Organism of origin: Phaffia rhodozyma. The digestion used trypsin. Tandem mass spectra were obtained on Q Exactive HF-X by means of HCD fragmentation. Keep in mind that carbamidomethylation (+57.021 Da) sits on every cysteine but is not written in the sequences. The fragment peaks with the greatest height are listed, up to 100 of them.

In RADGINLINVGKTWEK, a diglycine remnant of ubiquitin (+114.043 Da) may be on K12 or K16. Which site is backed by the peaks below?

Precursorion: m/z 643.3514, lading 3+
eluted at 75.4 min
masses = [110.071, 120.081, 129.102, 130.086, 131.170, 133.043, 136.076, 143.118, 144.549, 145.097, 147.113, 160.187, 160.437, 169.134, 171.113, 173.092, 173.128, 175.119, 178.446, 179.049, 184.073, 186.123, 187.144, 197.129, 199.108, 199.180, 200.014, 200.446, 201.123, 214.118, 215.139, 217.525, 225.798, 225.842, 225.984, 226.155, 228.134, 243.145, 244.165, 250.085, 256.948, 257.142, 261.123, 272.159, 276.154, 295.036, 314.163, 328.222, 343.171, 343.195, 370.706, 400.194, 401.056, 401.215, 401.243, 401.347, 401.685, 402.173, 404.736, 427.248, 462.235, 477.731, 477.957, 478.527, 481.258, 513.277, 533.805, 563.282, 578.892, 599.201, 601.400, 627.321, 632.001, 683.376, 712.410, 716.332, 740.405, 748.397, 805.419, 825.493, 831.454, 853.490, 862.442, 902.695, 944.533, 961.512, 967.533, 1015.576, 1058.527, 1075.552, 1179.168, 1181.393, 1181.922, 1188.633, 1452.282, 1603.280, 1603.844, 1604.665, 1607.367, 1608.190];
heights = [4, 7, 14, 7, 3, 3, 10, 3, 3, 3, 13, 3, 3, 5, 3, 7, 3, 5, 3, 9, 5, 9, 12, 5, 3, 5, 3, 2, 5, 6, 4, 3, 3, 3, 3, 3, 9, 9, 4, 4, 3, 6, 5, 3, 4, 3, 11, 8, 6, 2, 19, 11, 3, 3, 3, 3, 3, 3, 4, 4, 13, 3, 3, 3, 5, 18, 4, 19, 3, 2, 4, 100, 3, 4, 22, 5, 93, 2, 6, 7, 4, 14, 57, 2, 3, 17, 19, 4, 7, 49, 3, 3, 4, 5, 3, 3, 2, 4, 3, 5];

Fits K12, not K16: y1 at 147.113, y3 at 462.235 and y4 at 563.282. The site of modification is K12; the peptide is RADGINLINVGK(+114.04)TWEK.

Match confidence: very high, 99%
Fragment matches: 147.113 is y1, 276.154 is y2, 462.235 is y3, 563.282 is y4, 805.419 is y5, 862.442 is y6, 961.512 is y7, 481.258 is y7 2+, 1075.552 is y8, 1188.633 is y9, 343.171 is b3, 400.194 is b4, 513.277 is b5, 257.142 is b5 2+, 627.321 is b6, 314.163 is b6 2+, 740.405 is b7, 370.706 is b7 2+, 853.490 is b8, 427.248 is b8 2+, 967.533 is b9, 533.805 is b10 2+, 129.102 is y1-H2O, 130.086 is y1-NH3, 1058.527 is y8-NH3, 712.410 is a7, 825.493 is a8, 143.118 is int. GI-CO, 171.113 is int. GI, 186.123 is int. NV-CO, 214.118 is int. NV, 228.134 is int. IN, 401.215 is int. GK(+114.04)T